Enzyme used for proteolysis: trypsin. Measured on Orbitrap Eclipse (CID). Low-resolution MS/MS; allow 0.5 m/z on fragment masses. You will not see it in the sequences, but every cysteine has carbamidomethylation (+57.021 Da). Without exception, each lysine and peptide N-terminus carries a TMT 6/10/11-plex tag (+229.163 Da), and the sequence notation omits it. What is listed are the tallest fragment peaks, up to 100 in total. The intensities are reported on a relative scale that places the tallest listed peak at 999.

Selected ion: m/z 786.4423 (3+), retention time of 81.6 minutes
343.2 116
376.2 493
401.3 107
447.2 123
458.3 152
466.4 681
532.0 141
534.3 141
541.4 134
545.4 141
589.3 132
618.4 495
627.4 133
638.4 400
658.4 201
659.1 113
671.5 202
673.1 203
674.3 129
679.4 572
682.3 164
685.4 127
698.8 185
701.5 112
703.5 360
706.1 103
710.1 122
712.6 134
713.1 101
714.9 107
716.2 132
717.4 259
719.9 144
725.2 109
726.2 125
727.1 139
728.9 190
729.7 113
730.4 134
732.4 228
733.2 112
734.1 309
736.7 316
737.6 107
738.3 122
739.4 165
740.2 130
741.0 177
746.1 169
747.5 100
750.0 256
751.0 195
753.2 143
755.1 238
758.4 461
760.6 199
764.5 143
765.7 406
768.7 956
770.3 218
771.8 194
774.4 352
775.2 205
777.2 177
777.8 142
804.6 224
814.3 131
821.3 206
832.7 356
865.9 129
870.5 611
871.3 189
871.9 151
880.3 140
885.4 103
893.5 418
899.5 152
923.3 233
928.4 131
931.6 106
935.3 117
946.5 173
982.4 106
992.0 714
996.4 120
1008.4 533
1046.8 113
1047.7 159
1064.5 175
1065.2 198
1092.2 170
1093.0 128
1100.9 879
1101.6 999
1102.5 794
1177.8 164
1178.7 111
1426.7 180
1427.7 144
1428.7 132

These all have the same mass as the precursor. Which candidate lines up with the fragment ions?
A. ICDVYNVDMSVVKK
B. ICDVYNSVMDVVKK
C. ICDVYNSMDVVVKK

It's B: ICDVYNSVMDVVKK.

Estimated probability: 99%
Explained peaks: b1 343.2, y1 376.2, y4++ 466.4, b7++ 541.4, b3 618.4, b4 717.4, y10++ 821.3, y3 832.7, y11++ 870.5, y4 931.6, b13++ 992.0, y13++ 1008.4, y5 1046.8, y6 1177.8, y6 iso1 1178.7, b10 1426.7, b10 iso1 1427.7